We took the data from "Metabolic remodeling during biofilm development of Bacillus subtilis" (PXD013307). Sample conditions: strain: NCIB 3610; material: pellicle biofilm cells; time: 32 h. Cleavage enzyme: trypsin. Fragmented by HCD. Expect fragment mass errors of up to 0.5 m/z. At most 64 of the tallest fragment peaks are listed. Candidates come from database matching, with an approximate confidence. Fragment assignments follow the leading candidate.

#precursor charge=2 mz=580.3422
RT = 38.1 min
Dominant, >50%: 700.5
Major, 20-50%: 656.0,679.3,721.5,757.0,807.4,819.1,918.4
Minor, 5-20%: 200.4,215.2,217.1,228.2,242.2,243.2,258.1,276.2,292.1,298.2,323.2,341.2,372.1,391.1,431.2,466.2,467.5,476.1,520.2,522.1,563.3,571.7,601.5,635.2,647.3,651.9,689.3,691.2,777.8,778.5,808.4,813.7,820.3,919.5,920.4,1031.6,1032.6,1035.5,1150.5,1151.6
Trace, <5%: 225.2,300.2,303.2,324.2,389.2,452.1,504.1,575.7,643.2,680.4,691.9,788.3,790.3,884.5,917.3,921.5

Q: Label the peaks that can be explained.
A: b2-NH3 = 225.2, b2 = 242.2, y2-H2O = 258.1, y2 = 276.2, b3-H2O = 323.2, b3 = 341.2, y3-NH3 = 372.1, y3 = 389.2, y4 = 520.2, b8 = 884.5, y8 = 918.4, y8 isotope = 919.5, y9 = 1031.6, y9 isotope = 1032.6

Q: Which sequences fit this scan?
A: {"KLVGLEMIEK": "99%"}